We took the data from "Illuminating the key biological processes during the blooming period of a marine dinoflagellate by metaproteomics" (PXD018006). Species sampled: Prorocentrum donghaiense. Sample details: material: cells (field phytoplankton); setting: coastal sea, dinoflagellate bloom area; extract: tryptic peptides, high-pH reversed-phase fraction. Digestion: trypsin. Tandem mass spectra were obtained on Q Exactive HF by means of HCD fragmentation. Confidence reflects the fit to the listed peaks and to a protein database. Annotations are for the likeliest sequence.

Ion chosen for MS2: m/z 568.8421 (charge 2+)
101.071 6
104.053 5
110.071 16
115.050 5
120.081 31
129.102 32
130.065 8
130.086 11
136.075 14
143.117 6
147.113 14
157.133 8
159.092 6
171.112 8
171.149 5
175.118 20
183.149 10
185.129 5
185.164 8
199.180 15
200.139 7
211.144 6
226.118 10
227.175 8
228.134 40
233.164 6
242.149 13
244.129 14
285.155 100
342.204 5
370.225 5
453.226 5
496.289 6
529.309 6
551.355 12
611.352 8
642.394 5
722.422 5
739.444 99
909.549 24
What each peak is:
115.05 → b1
129.10 → y1-18
130.09 → y1-17
143.12 → internal IG-28
147.11 → y1
171.11 → internal IG
183.15 → internal LP-28
200.14 → a2
211.14 → internal LP
228.13 → b2
285.16 → b3
370.23 → y6^2
496.29 → internal PIER
529.31 → y4
642.39 → y5
722.42 → y6-17
739.44 → y6
909.55 → y8
Likeliest peptide: [Carbamyl]-AIGLPIERPK - strong
Chemical formula: C51H89N15O14
Monoisotopic mass: 1135.6713 Da
Intensity explained: 63%
Bonds covered: 7 of 9
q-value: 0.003
Order not fixed by the main ion series: E7-P9